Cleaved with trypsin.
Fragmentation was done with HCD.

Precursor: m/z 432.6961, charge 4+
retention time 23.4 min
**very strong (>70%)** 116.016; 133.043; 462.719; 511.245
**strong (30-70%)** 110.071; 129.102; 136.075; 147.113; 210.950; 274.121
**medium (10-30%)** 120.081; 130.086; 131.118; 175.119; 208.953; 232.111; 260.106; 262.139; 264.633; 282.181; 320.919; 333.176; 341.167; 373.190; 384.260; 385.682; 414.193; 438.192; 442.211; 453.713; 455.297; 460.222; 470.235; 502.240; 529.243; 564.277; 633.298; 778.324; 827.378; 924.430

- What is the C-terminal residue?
  Lysine, K.

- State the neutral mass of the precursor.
  1726.755 Da [(m/z − 1.00728) × 4].

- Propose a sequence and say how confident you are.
  IC(+57.02)VSSC(+57.02)PPGHYHADK
Confidence: 0.99

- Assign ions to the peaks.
  H immonium 110.071
y1-H2O 129.102
y1-NH3 130.086
C(cam) immonium 133.043
Y immonium 136.075
y1 147.113
int C(+57.02)V-CO 232.111
int C(+57.02)V 260.106
y2 262.139
b2 274.121
y3 333.176
y9³⁺ 341.167
b3 373.190
y6²⁺ 385.682
y7²⁺ 414.193
b4-H2O 442.211
y8-H2O²⁺ 453.713
b4 460.222
y8²⁺ 462.719
y4 470.235
y9-H2O²⁺ 502.240
y9²⁺ 511.245
b5-H2O 529.243
y5 633.298
y7 827.378
y8 924.430

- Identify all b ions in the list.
  b2, b3 and b4.

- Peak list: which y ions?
  y1, y2, y3, y4, y5, y6, y7, y8 and y9.